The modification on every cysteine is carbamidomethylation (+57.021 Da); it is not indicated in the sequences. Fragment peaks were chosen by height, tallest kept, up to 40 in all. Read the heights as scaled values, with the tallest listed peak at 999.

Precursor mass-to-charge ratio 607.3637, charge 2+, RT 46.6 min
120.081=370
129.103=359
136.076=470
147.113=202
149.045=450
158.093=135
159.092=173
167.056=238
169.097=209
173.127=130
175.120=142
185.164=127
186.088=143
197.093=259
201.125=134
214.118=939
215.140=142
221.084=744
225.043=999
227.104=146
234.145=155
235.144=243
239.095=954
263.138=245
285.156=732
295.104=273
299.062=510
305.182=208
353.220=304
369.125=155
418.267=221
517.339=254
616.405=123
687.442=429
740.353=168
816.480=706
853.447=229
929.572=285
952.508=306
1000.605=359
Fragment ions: y_1 +K = 147.113, y_2 +S = 234.145, y_3 +A = 305.182, y_4 +L = 418.267, y_5 +V = 517.339, y_6 +V = 616.405, y_7 +A = 687.442, y_8 +E = 816.480, y_9 +L = 929.572, y_10 +A = 1000.605, b_2 +VN = 214.118, b_3 +A = 285.156, y_1-H2O = 129.103, b_2-NH3 = 197.093
Shortlist:
- VNALEAVVLASK	80%
- VNALEAVVIASK	20%

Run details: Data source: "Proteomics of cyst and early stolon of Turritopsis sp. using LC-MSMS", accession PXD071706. Sample details: organism: Turritopsis sp; material: cyst; treatment: mechanical injury. Digestion enzyme: trypsin. Instrument and fragmentation method: LTQ Orbitrap, HCD.